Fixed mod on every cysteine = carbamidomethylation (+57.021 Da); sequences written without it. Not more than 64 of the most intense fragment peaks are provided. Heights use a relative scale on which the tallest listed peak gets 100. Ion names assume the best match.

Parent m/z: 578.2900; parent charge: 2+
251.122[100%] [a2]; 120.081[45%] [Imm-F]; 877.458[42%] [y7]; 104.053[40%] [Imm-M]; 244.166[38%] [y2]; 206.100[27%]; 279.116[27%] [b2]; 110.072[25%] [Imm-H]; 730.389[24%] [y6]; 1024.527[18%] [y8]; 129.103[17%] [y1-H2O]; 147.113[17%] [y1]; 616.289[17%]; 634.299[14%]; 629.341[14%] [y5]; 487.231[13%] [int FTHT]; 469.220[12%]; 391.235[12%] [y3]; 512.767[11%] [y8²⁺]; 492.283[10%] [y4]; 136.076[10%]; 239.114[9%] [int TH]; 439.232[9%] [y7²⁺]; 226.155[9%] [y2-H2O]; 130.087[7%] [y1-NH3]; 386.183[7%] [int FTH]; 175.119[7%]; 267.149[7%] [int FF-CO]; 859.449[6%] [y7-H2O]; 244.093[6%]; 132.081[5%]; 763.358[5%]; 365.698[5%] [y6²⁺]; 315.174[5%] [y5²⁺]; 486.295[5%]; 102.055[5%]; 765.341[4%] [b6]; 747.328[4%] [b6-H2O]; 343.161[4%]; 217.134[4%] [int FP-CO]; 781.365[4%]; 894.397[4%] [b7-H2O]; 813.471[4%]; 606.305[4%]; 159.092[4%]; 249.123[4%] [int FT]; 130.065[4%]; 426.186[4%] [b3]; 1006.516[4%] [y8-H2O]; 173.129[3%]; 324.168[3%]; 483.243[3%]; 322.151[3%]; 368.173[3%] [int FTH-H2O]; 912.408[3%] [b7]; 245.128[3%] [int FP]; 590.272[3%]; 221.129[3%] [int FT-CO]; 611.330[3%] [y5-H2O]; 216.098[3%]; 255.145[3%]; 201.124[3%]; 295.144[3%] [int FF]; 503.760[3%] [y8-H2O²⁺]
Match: MFFTHTFPK - 0.99
Monoisotopic mass: 1154.5583 Da; Precursor error: +6.2 ppm; Backbone bonds with an ion: 8 of 8; Precursor neutral mass: 1154.565 Da

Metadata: Sample origin: Homo sapiens. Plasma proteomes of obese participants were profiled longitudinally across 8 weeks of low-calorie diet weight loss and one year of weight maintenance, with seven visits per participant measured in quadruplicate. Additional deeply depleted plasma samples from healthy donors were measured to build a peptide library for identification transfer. Sample details: material: blood plasma. MS/MS fragmentation: HCD.